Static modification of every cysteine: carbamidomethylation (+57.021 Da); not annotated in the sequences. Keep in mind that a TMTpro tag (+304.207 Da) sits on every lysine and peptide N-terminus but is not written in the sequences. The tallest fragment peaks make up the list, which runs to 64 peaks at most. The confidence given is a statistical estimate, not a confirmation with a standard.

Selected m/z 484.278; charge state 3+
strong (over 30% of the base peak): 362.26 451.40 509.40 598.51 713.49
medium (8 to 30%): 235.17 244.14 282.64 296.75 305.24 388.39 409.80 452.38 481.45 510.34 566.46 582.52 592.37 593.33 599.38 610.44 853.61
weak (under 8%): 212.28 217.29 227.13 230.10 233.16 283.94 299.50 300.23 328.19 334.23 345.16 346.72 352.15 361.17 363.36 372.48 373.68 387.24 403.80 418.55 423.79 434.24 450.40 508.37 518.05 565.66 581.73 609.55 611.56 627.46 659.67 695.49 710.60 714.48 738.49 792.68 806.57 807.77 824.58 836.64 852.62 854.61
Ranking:
#1 GFTQDFK (confidence 95%)
Formula: C55[13C]14H105N11[15N]4O18
Calculated monoisotopic mass: 1449.8113 Da
Explained intensity: 67%
Backbone bonds with an ion: 6 of 6
Source protein: U4/U6.U5 tri-snRNP-associated protein 1 (SART1, O43290)
Residues: 693-699
Measured neutral mass: 1449.812 Da
Labelled peaks: 362.26 -> b1, 363.36 -> b1+i, 451.40 -> y1, 452.38 -> y1+i, 481.45 -> a2, 509.40 -> b2, 510.34 -> b2+i, 582.52 -> a3, 592.37 -> b3-H2O, 593.33 -> b3-H2O+i, 598.51 -> y2, 599.38 -> y2+i, 610.44 -> b3, 611.56 -> b3+i, 695.49 -> y3-H2O, 713.49 -> y3, 714.48 -> y3+i, 738.49 -> b4, 853.61 -> b5, 854.61 -> b5+i

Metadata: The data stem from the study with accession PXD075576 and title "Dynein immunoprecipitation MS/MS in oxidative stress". The sample originates from Homo sapiens. The digestion used trypsin. Run on Orbitrap Eclipse, fragmented with HCD. Fragment tolerance: 0.5 m/z.